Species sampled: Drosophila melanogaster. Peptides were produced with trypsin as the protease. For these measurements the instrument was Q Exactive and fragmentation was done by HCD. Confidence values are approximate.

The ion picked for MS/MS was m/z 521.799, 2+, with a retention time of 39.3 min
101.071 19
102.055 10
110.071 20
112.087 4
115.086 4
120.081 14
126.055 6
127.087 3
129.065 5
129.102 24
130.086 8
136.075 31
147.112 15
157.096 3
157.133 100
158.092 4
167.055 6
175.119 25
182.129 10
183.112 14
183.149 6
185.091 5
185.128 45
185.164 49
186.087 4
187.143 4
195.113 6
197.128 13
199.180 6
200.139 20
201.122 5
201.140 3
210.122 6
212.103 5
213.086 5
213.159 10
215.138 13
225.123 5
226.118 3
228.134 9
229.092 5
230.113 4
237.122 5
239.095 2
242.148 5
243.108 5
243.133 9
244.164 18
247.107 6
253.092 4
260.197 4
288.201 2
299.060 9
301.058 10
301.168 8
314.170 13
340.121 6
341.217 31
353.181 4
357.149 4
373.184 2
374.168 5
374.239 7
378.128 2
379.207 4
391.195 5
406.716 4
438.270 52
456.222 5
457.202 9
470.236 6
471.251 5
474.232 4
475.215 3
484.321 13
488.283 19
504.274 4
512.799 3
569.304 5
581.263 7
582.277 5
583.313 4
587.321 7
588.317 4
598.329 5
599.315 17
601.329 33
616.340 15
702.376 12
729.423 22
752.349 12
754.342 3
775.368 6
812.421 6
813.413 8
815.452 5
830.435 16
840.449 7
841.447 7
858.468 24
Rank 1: ALEIQNNLK
Confidence: 99%
Modifications: none
Intensity explained: 34%
Bond coverage: 7 of 8
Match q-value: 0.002
Protein match: Huntingtin interacting protein 1 (Hip1, Q8MQJ8)
Organism: Drosophila melanogaster
Precursor neutral mass: 1041.583 Da
Ion assignments:
| m/z | ion |
|---|---|
| 101.071 | immonium Q |
| 102.055 | immonium E |
| 129.102 | y1-18 |
| 130.086 | y1-17 |
| 147.112 | y1 |
| 157.133 | a2 |
| 185.128 | b2 |
| 260.197 | y2 |
| 314.170 | b3 |
| 357.149 | int QNN |
| 374.239 | y3 |
| 470.236 | int IQNN |
| 471.251 | y4-17 |
| 488.283 | y4 |
| 599.315 | y5-17 |
| 616.340 | y5 |
| 729.423 | y6 |
| 840.449 | y7-18 |
| 841.447 | y7-17 |
| 858.468 | y7 |